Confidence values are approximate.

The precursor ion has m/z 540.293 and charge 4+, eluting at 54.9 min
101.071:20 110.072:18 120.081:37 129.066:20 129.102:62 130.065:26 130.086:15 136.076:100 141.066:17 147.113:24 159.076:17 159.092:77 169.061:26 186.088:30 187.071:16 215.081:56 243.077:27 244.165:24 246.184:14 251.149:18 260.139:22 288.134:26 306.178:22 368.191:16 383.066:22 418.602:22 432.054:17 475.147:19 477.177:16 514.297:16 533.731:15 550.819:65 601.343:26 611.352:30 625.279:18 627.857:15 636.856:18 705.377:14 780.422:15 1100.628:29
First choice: GQQSVVTWATPK(cam)LSEDKVK
How sure: very low, 35%
Matched peaks: 147.11 = y1 | 246.18 = y2 | 705.38 = y6 | 1100.63 = y9 | 550.82 = y9 2+ | 601.34 = y10 2+ | 636.86 = y11 2+ | 780.42 = y13 2+ | 186.09 = b2 | 129.10 = y1-H2O | 130.09 = y1-NH3 | 627.86 = y11-H2O 2+ | 169.06 = b2-NH3 | 101.07 = Imm-Q | 159.09 = Imm-W

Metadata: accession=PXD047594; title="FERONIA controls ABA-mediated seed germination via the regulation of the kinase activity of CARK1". Source species: Arabidopsis thaliana. Proteolysis: trypsin. Which instrument and fragmentation? Q Exactive HF and HCD.